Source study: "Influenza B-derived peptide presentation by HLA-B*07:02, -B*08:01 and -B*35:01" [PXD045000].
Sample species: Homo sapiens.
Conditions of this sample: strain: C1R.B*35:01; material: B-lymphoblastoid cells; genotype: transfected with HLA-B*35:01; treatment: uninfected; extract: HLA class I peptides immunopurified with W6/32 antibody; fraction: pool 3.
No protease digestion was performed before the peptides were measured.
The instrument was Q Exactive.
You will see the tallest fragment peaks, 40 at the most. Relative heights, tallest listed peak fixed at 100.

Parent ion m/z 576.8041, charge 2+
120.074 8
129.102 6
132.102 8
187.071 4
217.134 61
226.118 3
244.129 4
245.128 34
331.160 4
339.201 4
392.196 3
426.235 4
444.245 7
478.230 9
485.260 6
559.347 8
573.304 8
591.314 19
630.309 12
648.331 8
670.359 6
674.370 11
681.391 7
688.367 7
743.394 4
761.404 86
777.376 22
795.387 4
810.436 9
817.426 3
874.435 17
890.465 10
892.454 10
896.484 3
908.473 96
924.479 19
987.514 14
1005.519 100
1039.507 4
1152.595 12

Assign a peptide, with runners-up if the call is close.
* FPFSDKLGEL (99%)

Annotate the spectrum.
1005.519 y9; 908.473 y8; 761.404 y7; 217.134 a2; 245.128 b2; 874.435 b8-H2O; 987.514 y9-H2O; 1152.595 p; 674.370 y6; 890.465 y8-H2O; 892.454 b8; 478.230 internal FSDK; 132.102 y1; 559.347 y5; 688.367 internal PFSDKL; 444.245 internal SDKL; 331.160 internal SDK; 743.394 y7-H2O; 244.129 internal DK; 187.071 internal GE; 817.426 b7-H2O; 392.196 b3

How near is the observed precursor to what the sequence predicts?
m/z calculated: 576.8004. Resulting error: +6.4 ppm.